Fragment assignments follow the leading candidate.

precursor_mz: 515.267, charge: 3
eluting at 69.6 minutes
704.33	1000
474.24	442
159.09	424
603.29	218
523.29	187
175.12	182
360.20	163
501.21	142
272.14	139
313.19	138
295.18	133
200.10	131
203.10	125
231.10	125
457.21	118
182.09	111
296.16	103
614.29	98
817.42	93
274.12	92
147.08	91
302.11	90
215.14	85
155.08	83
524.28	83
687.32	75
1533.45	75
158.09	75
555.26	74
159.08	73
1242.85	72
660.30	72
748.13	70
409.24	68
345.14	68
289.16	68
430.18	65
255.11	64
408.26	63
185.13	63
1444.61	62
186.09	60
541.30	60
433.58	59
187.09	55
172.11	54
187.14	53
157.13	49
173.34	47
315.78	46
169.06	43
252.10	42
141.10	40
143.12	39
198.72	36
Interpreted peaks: 175.12 -> y1+, 289.16 -> y2+, 360.20 -> y3+, 474.24 -> y4+, 603.29 -> y5+, 704.33 -> y6+, 817.42 -> y7+, 200.10 -> b2+, 313.19 -> b3+, 541.30 -> b5+, 158.09 -> y1-NH3+, 272.14 -> y2-NH3+, 457.21 -> y4-NH3+, 182.09 -> b2-H2O+, 295.18 -> b3-H2O+, 296.16 -> b3-NH3+, 408.26 -> b4-H2O+, 523.29 -> b5-H2O+, 172.11 -> a2+, 157.13 -> internal-AI-CO, 185.13 -> internal-AI, 186.09 -> internal-NA, 187.14 -> internal-IT-CO, 203.10 -> internal-TE-CO, 215.14 -> internal-IT, 231.10 -> internal-TE, 274.12 -> internal-DW-CO, 302.11 -> internal-DW, 345.14 -> internal-TEN, 159.09 -> Imm-W
Peptide candidates:
  QAIIDWITENANR (confidence 0.99)
Formula: C67H106N20O22 | Theoretical neutral mass: 1542.7791 Da | Matched intensity: 74% | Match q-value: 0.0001 | Protein: Trehalose phosphorylase (MMYC01_207158, A0A175W0C2) | Protein positions: 442-454 | Protein's organism: Madurella mycetomatis | Residues whose order the peaks leave open: Q1-A2, I4-D5

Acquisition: Source organism: Madurella mycetomatis. Sample details: strain: MM55; material: mycelia; treatment: iron limitation; time: 7 days; medium: iron-deplete yeast nitrogen base with glucose and glutamine, pH 6.5; extract: SDS lysate, FASP tryptic digest. Digest: trypsin. Note that the data were acquired on Q Exactive with HCD fragmentation.